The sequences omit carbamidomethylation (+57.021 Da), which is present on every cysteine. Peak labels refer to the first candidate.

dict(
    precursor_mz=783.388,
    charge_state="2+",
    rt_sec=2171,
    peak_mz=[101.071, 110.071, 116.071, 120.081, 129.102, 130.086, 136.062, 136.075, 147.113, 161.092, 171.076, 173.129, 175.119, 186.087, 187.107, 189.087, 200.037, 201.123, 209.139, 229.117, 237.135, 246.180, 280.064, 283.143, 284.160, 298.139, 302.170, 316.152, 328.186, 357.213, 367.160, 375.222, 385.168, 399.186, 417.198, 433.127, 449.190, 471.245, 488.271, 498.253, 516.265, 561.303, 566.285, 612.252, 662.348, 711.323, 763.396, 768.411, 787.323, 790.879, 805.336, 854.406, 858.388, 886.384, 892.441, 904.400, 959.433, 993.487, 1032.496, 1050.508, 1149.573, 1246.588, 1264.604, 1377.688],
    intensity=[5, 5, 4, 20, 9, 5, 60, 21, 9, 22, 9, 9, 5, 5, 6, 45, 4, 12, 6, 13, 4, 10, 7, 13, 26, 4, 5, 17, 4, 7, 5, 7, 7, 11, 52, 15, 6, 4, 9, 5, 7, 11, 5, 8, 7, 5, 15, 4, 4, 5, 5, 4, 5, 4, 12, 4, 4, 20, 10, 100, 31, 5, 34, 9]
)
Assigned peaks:
y1: 147.11
y2: 246.18
y3: 375.22
y4: 561.30
y5: 662.35
y6: 763.40
y7: 892.44
y8: 993.49
y9: 1050.51
y10: 1149.57
y11: 1264.60
y12: 1377.69
b2: 189.09
b3: 302.17
b4: 417.20
b5: 516.27
y1-H2O: 129.10
y1-NH3: 130.09
y3-H2O: 357.21
y9-H2O: 1032.50
y10-H2O++: 566.29
y11-H2O: 1246.59
b2-H2O: 171.08
b3-H2O: 284.16
b4-H2O: 399.19
b5-H2O: 498.25
a2: 161.09
a5: 488.27
int SL-CO: 173.13
int SL: 201.12
int LD: 229.12
int SLD-H2O: 298.14
int SLD: 316.15
int LDV: 328.19
Top hit: TSLDVGTETTWEVK
Match probability: 99%
Not ruled out: none
Modified residues: none
Molecular formula: C68H108N16O26
Monoisotopic mass: 1564.7621 Da
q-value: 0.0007

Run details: Enzymatic digestion was performed using trypsin. The instrument was Q Exactive.